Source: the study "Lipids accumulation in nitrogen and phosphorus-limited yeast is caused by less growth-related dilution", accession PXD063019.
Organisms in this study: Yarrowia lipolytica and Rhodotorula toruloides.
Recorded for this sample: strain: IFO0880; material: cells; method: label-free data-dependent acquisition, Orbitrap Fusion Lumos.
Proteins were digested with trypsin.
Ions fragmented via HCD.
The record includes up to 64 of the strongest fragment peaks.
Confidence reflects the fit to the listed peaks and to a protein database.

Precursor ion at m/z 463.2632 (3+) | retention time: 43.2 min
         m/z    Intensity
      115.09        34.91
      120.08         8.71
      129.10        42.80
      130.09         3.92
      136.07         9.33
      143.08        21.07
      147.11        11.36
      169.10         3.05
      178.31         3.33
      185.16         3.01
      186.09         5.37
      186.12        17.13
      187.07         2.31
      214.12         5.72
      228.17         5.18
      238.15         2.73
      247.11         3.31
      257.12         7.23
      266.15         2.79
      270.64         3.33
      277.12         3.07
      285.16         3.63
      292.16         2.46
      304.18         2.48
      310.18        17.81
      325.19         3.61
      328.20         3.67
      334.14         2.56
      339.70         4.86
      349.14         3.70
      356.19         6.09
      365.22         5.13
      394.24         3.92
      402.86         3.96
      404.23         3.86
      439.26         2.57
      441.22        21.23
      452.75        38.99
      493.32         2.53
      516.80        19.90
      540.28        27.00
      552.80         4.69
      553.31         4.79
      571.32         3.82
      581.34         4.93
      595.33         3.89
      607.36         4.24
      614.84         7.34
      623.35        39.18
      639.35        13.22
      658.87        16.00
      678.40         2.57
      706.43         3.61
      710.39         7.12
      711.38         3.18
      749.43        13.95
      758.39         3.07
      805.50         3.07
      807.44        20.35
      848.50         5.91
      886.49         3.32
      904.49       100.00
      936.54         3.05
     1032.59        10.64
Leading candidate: AANVKPPAVVMYK (0.99)
Molecular formula: C64H106N16O16S
Mass error: -1.1 ppm
Matched intensity: 88%
Bonds covered: 12 of 12
Measured neutral mass: 1386.768 Da
Order not fixed by the main ion series: none
Assignments:
- 115.09: a2
- 129.10: y1-H2O
- 130.09: y1-NH3
- 136.07: Y immonium
- 143.08: b2
- 147.11: y1
- 169.10: internal PA
- 186.09: internal AN
- 186.12: internal NV-CO
- 214.12: internal NV
- 228.17: internal VK
- 257.12: b3
- 266.15: internal PPA
- 270.64: y4++
- 285.16: internal ANV
- 292.16: y2-H2O
- 310.18: y2
- 328.20: a4
- 339.70: b7++
- 356.19: b4
- 365.22: internal PPAV
- 394.24: internal KPPA
- 404.23: y7++
- 439.26: internal NVKP
- 441.22: y3
- 452.75: y8++
- 516.80: y9++
- 540.28: y4
- 581.34: b6
- 595.33: internal PPAVVM
- 614.84: y11-NH3++
- 623.35: y11++
- 639.35: y5
- 658.87: y12++
- 678.40: b7
- 710.39: y6
- 749.43: b8
- 807.44: y7
- 848.50: b9
- 904.49: y8
- 1032.59: y9